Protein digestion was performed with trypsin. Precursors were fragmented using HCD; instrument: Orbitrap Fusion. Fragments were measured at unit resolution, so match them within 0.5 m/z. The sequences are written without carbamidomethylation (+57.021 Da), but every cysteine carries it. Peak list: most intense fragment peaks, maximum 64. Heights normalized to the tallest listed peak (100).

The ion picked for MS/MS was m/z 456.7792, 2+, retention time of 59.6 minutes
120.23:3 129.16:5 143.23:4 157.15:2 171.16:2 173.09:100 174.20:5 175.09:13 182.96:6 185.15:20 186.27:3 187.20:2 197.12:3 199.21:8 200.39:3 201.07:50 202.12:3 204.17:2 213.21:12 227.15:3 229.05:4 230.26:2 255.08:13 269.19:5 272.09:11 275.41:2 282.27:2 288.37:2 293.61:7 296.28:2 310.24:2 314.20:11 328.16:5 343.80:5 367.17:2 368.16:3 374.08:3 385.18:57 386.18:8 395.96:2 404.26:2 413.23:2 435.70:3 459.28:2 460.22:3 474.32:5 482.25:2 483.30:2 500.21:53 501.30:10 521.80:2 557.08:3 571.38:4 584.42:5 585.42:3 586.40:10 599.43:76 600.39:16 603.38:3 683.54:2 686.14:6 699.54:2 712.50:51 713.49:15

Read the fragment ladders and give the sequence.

The 2+ precursor at m/z 456.7792 corresponds to a neutral mass of 911.544 Da.

y-ion ladder, read starting at the C-terminus, from H2O plus a proton (19.018):
y1 175.09: +156.07 = R
y2 272.09: +97.00 = P
y3 385.18: +113.09 = L/I
y4 500.21: +115.03 = D
y5 599.43: +99.22 = V
y6 712.50: +113.07 = L/I
Last y -> MH+ (whole peptide): 200.05 = a gap that could be A + E, or L/I + S, or T + V

Here is the b series, read from the N-terminus and starting from a proton (1.007):
b2 201.07: +200.06 = a gap that could be A + E, or L/I + S, or T + V
b3 314.20: +113.13 = L/I
b4 413.23: +99.03 = V

That gives <gap 200.06>LVDLPR; these steps do not settle the rest. Leu and Ile weigh the same, so both are written L.

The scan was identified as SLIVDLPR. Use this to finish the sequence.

SL accounts for the 200.06 gap (calc. 200.116).
Whole peptide: calculated 911.544 Da, measured 911.544.

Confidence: very strong
Fragment matches: y1 = 175.09, y2 = 272.09, y3 = 385.18, y4 = 500.21, y5 = 599.43, y6 = 712.50, b2 = 201.07, b3 = 314.20, b4 = 413.23, y2-17 = 255.08, y3-18 = 367.17, y3-17 = 368.16, y4-18 = 482.25, a2 = 173.09, y3 iso1 = 386.18, y4 iso1 = 501.30, y5 iso1 = 600.39, y6 iso1 = 713.49